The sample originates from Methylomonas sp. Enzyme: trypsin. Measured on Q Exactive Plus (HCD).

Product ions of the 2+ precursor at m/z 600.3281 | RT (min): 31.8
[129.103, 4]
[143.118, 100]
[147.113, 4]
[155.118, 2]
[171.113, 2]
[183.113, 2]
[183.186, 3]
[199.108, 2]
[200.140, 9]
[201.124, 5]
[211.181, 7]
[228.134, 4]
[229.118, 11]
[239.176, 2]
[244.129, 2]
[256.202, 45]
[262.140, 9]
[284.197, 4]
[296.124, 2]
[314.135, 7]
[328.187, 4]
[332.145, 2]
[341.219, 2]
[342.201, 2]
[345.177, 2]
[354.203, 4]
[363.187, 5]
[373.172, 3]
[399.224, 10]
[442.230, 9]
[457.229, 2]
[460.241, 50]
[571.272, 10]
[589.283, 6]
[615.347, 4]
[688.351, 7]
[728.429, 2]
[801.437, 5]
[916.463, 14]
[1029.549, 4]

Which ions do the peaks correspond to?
{"a(1)": 143.118, "y(4)": 460.241, "a(2)": 256.202, "y(8)": 916.463, "internal-LD": 229.118, "b(3)": 399.224, "y(5)-H2O": 571.272, "y(4)-H2O": 442.230, "y(2)": 262.140, "y(6)": 688.351, "internal-PTD": 314.135, "y(5)": 589.283, "y(3)": 363.187, "internal-LD-CO": 201.124, "y(7)": 801.437, "y(1)": 147.113, "y(9)": 1029.549, "internal-DIV": 328.187, "b(2)": 284.197, "y(1)-H2O": 129.103, "internal-DIVE": 457.229, "internal-PTD-H2O": 296.124, "y(3)-H2O": 345.177, "internal-LDI": 342.201, "internal-PT": 199.108, "y(2)-H2O": 244.129, "b(1)": 171.113}

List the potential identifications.
  [+57.0215]-LLDIVEPTDK | 90%